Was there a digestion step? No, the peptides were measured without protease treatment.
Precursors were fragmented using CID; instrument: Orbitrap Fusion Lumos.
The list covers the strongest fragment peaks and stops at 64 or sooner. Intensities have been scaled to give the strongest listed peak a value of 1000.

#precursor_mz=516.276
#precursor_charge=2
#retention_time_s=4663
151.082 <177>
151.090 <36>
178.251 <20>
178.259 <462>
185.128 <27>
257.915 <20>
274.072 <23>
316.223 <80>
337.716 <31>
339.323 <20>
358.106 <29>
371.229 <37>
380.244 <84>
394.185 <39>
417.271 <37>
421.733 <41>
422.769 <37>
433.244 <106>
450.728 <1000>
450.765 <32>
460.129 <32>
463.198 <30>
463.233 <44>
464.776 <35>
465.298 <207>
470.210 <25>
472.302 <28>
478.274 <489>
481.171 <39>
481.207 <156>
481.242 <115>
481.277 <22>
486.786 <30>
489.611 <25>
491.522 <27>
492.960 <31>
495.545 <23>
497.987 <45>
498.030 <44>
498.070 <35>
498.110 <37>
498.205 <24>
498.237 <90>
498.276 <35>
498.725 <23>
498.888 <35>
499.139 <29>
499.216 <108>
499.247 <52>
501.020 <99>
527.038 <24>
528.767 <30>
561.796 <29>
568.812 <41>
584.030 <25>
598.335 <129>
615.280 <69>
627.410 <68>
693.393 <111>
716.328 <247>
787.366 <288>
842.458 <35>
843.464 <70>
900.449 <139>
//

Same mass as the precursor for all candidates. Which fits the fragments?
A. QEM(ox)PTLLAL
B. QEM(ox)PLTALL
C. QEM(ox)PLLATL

(B)
Series b and y, matched ions: 4 for A, 7 for B and 4 for C.

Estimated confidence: 98%
Interpreted peaks:
316.22: y3 +ALL
417.27: y4 +T
627.41: y6 +PL
615.28: b5
716.33: b6 +T
787.37: b7 +A
900.45: b8 +L